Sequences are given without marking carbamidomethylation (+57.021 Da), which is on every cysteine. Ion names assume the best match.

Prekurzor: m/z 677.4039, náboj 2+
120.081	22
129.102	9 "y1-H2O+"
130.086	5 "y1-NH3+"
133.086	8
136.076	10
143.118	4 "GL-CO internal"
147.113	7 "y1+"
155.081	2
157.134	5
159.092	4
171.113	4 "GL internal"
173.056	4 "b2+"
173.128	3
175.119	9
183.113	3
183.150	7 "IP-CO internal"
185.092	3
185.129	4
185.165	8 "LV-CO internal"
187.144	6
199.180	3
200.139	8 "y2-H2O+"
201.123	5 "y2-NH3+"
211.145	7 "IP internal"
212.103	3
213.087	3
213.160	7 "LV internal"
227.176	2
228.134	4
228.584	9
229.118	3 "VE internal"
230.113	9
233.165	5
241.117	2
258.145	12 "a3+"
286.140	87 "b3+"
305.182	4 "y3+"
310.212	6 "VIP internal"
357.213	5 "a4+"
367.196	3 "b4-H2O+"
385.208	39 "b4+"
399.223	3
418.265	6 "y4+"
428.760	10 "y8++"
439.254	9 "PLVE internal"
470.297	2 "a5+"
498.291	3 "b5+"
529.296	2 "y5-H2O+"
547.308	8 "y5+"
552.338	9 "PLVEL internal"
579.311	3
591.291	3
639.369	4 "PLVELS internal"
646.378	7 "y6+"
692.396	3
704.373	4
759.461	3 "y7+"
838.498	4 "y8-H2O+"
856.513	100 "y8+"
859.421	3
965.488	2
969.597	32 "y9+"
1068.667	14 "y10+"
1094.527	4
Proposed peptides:
* DGLVIPLVELSAK [confident]
Mods: none
Formula: C62H108N14O19
Calculated monoisotopic mass: 1352.7915 Da
Mass error: +1.3 ppm
Intensity explained: 75%
Protein: Zinc finger SWIM domain-containing protein 8 (ZSWIM8, A7E2V4)
Taxon: Homo sapiens
Stretches of unproven order: D1-G2, S11-A12
Probable co-eluting peptide: LFENFLVDMAR, charge 2, m/z 677.85; its peaks: y1+ 175.119, y5+ 591.291, y6+ 704.373, y8+ 965.488, y9+ 1094.527

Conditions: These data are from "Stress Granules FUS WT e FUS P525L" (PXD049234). Species sampled: Homo sapiens. Experimental condition: material: stress granule immunoprecipitate; genotype: FUS P525L; treatment: anti-GFP pull-down (GFP-G3BP1); stress: sodium arsenite 0.5 mM. Protease for the digest: trypsin. Spectra were recorded on Orbitrap Exploris 480 using HCD fragmentation.